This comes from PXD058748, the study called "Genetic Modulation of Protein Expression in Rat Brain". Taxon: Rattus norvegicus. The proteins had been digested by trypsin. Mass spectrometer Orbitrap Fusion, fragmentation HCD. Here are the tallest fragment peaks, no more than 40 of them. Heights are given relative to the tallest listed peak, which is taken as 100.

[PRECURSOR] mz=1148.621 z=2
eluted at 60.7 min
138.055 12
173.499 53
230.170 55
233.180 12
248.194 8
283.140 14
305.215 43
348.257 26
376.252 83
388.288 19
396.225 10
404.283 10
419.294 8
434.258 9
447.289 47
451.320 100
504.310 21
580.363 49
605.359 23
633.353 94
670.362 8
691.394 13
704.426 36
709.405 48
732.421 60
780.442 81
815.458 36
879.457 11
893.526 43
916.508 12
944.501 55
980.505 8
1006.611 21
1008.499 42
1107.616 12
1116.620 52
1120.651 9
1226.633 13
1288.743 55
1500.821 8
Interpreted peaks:
451.320 → y1 +K[TMTpro]
580.363 → y2 +E
709.405 → y3 +E
780.442 → y4 +A
893.526 → y5 +L
1006.611 → y6 +L
1120.651 → y7 +N
1288.743 → y9 +PA
376.252 → b1 +[TMTpro]-A
447.289 → b2 +A
504.310 → b3 +G
633.353 → b4 +E
732.421 → b5 +V
879.457 → b6 +M[Oxidation]
1008.499 → b7 +E
691.394 → y3-H2O
1500.821 → y11-CH4SO
815.458 → b6-CH4SO
944.501 → b7-CH4SO
1226.633 → b10-CH4SO
348.257 → a1
419.294 → a2
605.359 → a4
704.426 → a5
980.505 → a7
1116.620 → precursor-CH4SO++
283.140 → internal PAN
396.225 → internal PANL
305.215 → intact tag
Peptide: [TMTpro]-AAGEVM[Oxidation]EPANLLAEEK[TMTpro]
Chance of being right: 0.99
Mods: a TMTpro tag on the N-terminus, oxidation on M6 and a TMTpro tag on K16; Chemical formula: C87[13C]14H168N20[15N]4O33S; Calculated mass: 2295.2277 Da; Share of listed intensity explained: 84%; Bonds covered: 14 of 15; Source protein: V-type proton ATPase subunit D (Atp6v1d, A0A8I6A161); Location: 225-240; Species: Rattus norvegicus; Observed mass: 2295.227 Da; Order not shown by the fragments: P8-A9